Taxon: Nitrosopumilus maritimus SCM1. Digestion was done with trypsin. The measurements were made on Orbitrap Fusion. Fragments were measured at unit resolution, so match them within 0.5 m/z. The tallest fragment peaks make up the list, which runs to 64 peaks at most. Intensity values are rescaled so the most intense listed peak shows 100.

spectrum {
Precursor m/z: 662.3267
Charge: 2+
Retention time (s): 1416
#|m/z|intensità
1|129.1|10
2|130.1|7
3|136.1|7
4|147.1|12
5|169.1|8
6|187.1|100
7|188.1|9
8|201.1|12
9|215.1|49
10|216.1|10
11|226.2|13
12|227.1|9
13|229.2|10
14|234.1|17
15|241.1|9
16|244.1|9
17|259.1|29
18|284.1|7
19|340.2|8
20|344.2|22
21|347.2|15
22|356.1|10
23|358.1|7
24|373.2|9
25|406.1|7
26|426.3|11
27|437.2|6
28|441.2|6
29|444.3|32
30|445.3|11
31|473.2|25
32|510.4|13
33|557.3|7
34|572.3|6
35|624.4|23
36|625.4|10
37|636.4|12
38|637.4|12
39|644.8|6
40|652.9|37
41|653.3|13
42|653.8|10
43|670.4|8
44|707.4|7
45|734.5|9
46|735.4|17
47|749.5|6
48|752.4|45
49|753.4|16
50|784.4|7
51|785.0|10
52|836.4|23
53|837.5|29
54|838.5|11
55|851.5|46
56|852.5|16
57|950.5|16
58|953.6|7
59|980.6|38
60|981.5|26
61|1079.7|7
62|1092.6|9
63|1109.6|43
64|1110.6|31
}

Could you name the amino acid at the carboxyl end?
Lysine, i.e. K.

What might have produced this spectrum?
DVEEVQNYLSK (confidence 99%)

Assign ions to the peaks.
147.1 is y1, 234.1 is y2, 347.2 is y3, 510.4 is y4, 624.4 is y5, 752.4 is y6, 851.5 is y7, 426.3 is y7(2+), 980.6 is y8, 1109.6 is y9, 215.1 is b2, 344.2 is b3, 473.2 is b4, 572.3 is b5, 129.1 is y1-H2O, 735.4 is y6-NH3, 1092.6 is y9-NH3, 187.1 is a2, 652.9 is precursor-H2O(2+), 136.1 is imm Y, 625.4 is y5+i, 753.4 is y6+i, 852.5 is y7+i, 981.5 is y8+i, 1110.6 is y9+i

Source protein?
Tryptophan synthase beta chain (trpB, A9A2A0), residues 381 to 391.

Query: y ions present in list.
y1, y2, y3, y4, y5, y6, y7, y8 and y9.